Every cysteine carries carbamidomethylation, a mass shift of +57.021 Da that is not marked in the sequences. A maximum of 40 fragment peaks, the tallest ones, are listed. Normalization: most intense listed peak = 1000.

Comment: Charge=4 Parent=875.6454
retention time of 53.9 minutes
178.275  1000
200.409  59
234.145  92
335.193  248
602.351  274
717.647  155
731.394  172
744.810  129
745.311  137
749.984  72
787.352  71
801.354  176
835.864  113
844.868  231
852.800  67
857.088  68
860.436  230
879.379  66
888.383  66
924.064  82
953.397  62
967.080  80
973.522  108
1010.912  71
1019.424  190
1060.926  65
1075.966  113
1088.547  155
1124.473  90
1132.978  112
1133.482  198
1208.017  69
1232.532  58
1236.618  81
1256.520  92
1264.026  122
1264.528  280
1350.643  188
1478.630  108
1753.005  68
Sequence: RFSPDEDFEHNNLSSM(ox)NLDFDIEEGPITSK [probable]
Elemental formula: C150H223N39O56S | Calculated monoisotopic mass: 3498.5522 Da | Explained intensity: 56% | Bond coverage: 13 of 29 | Source protein: Sister chromatid cohesion protein 1 (MCD1, Q12158) | Taxon: Saccharomyces cerevisiae | Observed mass: 3498.552 Da | Order not shown by the fragments: R1-N12, M16-L18, G25-I27, S29-K30
Peak annotations:
178.275  1000 "unknown"
200.409  59 "unknown"
234.145  92 "y2"
335.193  248 "y3"
602.351  274 "y6"
717.647  155 "unknown"
731.394  172 "y7"
744.810  129 "b12^2"
745.311  137 "b12^2 iso1"
749.984  72 "unknown"
787.352  71 "unknown"
801.354  176 "b13^2"
835.864  113 "b14-H2O^2"
844.868  231 "b14^2"
852.800  67 "unknown"
857.088  68 "unknown"
860.436  230 "y8"
879.379  66 "b15-H2O^2"
888.383  66 "b15^2"
924.064  82 "unknown"
953.397  62 "b16-NH3^2"
967.080  80 "unknown"
973.522  108 "y9"
1010.912  71 "unknown"
1019.424  190 "unknown"
1060.926  65 "unknown"
1075.966  113 "unknown"
1088.547  155 "y10"
1124.473  90 "b19-NH3^2"
1132.978  112 "b19^2"
1133.482  198 "b19^2 iso1"
1208.017  69 "unknown"
1232.532  58 "unknown"
1236.618  81 "unknown"
1256.520  92 "unknown"
1264.026  122 "b21^2"
1264.528  280 "b21^2 iso1"
1350.643  188 "y12"
1478.630  108 "unknown"
1753.005  68 "unknown"

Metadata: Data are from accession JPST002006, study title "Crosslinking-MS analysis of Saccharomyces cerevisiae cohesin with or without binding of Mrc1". Taxon: Saccharomyces cerevisiae. Conditions of this sample: material: purified proteins (cohesin, Tof1-Csm3, Chl1); treatment: with Mrc1; extract: size exclusion chromatography crosslink enrichment; fraction: SEC fraction 7. The digesting enzyme was trypsin. MS instrument: Orbitrap Fusion Lumos.